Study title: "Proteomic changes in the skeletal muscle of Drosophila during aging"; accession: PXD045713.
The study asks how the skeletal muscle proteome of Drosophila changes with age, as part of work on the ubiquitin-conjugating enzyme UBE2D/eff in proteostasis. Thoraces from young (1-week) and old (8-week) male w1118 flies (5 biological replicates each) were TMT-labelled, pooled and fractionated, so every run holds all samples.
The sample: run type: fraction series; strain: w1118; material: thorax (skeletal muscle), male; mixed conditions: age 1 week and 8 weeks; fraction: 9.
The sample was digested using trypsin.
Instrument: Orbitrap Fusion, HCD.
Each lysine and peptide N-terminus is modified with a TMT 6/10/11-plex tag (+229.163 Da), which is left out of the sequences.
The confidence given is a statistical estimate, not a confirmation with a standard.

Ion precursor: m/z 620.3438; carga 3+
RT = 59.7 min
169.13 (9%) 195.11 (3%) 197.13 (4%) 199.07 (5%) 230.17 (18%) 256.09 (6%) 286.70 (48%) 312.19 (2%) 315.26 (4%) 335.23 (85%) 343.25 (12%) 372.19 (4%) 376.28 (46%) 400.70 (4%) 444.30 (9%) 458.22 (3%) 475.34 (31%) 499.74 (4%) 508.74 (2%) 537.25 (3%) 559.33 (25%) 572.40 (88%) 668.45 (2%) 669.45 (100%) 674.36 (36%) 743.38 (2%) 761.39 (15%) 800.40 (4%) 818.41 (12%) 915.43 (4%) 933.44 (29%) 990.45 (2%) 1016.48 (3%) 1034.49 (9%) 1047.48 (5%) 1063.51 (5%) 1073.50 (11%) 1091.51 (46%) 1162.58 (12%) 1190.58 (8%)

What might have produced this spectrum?
1) LTDDSGDTGVPPVK (secure)

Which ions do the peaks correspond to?
y1 (376.28), y2 (475.34), y3 (572.40), y3 2+ (286.70), y4 (669.45), y4 2+ (335.23), b1 (343.25), b2 (444.30), b3 (559.33), b4 (674.36), b5 (761.39), b6 (818.41), b7 (933.44), b8 (1034.49), b9 (1091.51), b10 (1190.58), b5-H2O (743.38), b6-H2O (800.40), b7-H2O (915.43), b8-H2O (1016.48), b9-H2O (1073.50), a1 (315.26), a9 (1063.51), a10 (1162.58), int VP-CO (169.13), int PP (195.11), int VP (197.13), cleaved tag (230.17)

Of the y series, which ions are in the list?
y1, y2, y3 and y4.

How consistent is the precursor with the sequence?
A theoretical m/z of 620.3436 puts the error at +0.3 ppm.

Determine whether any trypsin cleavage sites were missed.
The peptide contains none.

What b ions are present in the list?
b1, b2, b3, b4, b5, b6, b7, b8, b9 and b10.